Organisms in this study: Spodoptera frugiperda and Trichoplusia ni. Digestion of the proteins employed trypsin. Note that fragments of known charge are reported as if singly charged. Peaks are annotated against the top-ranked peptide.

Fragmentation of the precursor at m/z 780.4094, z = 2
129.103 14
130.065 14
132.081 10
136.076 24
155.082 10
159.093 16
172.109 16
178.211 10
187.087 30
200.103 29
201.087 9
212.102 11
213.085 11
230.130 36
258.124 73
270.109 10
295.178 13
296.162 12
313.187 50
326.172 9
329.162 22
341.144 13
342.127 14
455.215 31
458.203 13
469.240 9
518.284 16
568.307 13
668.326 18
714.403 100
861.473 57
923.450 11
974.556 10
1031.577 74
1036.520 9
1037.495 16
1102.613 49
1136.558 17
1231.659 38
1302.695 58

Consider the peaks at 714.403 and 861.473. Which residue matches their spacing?
Gap 147.070: phenylalanine (F), residue mass 147.068.

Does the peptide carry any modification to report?
No, none to report.

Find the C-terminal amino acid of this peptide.
That is lysine (K).

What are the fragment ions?
y4+ (518.284); y6+ (714.403); y7+ (861.473); y8+ (974.556); y9+ (1031.577); y10+ (1102.613); y11+ (1231.659); y12+ (1302.695); b2+ (258.124); b3+ (329.162); b4+ (458.203); y1-H2O+ (129.103); a2+ (230.130); int. AE (201.087); int. PVE (326.172); int. PVEE (455.215); imm. W (159.093)

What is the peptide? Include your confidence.
AWAEAGLFPVEELK (prob. 99%)